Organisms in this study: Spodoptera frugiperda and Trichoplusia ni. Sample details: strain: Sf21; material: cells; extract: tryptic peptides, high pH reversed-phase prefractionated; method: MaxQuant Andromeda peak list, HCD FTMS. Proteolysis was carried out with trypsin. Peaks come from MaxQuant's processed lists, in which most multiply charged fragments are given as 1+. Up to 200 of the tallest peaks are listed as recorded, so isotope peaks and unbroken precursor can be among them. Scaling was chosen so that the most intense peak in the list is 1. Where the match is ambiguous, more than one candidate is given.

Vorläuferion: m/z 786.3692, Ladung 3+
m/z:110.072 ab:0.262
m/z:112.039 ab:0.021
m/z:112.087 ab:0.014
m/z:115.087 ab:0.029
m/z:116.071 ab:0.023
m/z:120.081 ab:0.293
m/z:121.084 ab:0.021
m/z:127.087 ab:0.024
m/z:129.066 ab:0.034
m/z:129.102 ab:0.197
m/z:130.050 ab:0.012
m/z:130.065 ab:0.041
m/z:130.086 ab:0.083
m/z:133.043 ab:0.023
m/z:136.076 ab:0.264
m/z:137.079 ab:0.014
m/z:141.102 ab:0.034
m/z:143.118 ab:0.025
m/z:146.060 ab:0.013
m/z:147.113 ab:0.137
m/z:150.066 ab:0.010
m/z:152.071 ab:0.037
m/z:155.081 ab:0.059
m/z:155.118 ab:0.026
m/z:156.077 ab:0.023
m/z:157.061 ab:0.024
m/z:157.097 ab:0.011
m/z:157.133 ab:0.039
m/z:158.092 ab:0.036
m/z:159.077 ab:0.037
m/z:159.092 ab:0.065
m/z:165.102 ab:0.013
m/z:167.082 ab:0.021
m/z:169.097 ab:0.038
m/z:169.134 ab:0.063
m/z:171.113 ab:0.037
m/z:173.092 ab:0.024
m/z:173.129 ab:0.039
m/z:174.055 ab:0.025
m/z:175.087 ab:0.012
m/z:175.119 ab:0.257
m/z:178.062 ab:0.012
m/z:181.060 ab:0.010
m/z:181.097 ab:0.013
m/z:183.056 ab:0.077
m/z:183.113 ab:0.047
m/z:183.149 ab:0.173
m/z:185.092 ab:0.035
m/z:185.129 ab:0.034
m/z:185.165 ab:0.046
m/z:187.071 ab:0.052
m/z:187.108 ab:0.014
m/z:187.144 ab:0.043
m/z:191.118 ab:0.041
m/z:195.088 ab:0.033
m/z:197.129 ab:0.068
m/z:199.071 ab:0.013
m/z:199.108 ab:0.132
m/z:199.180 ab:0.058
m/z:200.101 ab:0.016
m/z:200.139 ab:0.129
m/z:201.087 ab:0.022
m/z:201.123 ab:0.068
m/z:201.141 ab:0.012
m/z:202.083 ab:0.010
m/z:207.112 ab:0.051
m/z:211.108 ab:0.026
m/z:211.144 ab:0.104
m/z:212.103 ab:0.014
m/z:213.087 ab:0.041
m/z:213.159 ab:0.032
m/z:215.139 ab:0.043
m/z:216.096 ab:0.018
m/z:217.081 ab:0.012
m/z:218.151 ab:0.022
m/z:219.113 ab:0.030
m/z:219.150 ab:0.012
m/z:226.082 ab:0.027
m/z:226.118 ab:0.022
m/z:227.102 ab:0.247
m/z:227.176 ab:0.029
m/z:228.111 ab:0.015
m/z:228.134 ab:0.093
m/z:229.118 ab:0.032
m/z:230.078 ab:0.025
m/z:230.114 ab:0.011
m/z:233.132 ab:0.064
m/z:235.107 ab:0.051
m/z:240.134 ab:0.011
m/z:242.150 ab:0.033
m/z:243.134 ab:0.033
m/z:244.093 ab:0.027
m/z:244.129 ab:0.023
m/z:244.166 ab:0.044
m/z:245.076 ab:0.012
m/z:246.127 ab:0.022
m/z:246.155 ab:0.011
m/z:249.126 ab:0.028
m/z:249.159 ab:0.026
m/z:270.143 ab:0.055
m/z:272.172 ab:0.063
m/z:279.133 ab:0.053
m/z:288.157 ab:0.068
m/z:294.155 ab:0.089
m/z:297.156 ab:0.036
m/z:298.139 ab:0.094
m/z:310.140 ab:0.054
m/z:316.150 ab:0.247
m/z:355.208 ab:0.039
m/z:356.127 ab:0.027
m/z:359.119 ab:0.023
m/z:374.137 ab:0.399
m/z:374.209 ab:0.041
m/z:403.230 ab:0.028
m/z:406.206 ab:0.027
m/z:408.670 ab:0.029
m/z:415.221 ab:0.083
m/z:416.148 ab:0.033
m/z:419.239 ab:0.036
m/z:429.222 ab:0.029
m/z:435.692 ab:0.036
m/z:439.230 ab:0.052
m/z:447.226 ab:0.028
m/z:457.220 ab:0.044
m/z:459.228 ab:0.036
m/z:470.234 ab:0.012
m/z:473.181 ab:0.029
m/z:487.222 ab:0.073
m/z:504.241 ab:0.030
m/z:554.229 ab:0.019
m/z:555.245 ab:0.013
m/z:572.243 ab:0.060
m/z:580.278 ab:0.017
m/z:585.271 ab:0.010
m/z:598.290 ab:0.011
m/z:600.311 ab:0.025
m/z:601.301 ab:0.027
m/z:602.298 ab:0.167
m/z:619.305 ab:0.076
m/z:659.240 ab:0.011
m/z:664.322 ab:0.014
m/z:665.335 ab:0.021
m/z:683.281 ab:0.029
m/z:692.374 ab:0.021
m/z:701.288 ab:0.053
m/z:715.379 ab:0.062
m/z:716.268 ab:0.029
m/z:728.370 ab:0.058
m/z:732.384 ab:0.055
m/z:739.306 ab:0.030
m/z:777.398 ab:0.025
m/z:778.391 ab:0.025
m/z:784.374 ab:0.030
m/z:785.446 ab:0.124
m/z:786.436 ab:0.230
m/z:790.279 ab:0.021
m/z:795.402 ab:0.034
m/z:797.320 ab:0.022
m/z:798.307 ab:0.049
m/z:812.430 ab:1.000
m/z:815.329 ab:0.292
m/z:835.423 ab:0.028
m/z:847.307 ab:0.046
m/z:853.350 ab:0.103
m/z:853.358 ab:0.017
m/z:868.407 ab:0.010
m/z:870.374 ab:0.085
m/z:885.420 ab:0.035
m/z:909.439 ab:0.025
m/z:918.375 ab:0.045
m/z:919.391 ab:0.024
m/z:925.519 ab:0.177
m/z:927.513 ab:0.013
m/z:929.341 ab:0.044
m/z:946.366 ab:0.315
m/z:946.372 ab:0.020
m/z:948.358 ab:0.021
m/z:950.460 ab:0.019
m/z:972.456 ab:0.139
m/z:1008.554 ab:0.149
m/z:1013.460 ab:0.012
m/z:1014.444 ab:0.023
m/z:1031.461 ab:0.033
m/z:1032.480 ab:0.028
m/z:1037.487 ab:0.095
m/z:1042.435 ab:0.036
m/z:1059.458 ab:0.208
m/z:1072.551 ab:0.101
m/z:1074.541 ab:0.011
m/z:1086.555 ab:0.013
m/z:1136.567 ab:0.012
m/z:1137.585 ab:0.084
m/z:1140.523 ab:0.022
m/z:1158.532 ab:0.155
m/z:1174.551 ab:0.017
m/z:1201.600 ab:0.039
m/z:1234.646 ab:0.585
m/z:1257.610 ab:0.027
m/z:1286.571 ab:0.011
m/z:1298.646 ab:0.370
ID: VGHYDENMLPEM[Oxidation]LPIYYTR, very high, 99%
Modified residues: oxidation on M12 | Calculated mass: 2356.0868 Da | Mass error: -0.4 ppm | Intensity explained: 52% | Neutral mass: 2356.086 Da | Order not fixed by the main ion series: V1-G2, Y17-T18
Peak annotations:
ion	m/z
y6+	812.430
y10-CH4SO+	1234.646
int(PEM[Oxidation])	374.137
y10+	1298.646
b8+	946.366
b7+	815.329
Y immonium	136.076
H immonium	110.072
y1+	175.119
int(PE)	227.102
b9+	1059.458
a2+	129.102
y7+	925.519
int(LP-CO)	183.149
y4+	602.298
y8-CH4SO+	1008.554
int(PE-CO)	199.108
int(LP)	211.144
y8+	1072.551
b3+	294.155
int(LPEM[Oxidation])	487.222
y5+	715.379
b5+	572.243
b6+	701.288
y3+	439.230
b7-NH3+	798.307
a8+	918.375
b4+	457.220
b8-NH3+	929.341
int(PIY)	374.209
y9+	1201.600
y1-NH3+	158.092
b9-NH3+	1042.435
y6-NH3+	795.402
int(GH)	195.088
a9+	1031.461
a4+	429.222
int(GHYD)	473.181
b6-H2O+	683.281
y16++	1032.480
int(EN)	244.093
y9++	601.301
int(PEM[Oxidation]-H2O)	356.127
int(EN-H2O)	226.082
int(DEN)	359.119
b7-H2O+	797.320
b5-H2O+	554.229
int(EN-CO)	216.096
R-NH3 immonium	112.087
Y immonium isotope	137.079
int(DE)	245.076
int(DE-CO)	217.081
b2+	157.097
y4-NH3+	585.271